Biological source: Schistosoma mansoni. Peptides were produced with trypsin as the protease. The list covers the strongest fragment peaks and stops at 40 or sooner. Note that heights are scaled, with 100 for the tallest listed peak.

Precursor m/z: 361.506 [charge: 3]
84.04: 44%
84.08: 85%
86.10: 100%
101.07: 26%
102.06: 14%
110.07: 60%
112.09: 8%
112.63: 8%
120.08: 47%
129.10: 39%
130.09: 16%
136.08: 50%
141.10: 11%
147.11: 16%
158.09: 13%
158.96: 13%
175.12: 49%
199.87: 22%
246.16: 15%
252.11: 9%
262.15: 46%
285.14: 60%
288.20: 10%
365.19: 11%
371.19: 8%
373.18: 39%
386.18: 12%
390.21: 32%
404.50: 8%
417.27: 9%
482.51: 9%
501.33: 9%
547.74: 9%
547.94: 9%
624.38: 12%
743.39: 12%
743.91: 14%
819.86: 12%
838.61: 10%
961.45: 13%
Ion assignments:
  84.04 imm. Q-NH3
  101.07 imm. Q
  110.07 imm. H
  112.09 imm. R-NH3
  120.08 imm. F
  136.08 imm. Y
  158.09 y1-NH3
  175.12 y1
  262.15 y2
  285.14 b2
  373.18 y3-NH3
  386.18 b3
  390.21 y3
Matches:
1. FHTYGSQSR | near certain
Elemental formula: C47H67N15O15
Calculated mass: 1081.4941 Da
Bonds covered: 5 of 8
Protein: Nuclear pore complex protein (A0A5K4F7R6)
Residues: 512-520
Measured neutral mass: 1081.496 Da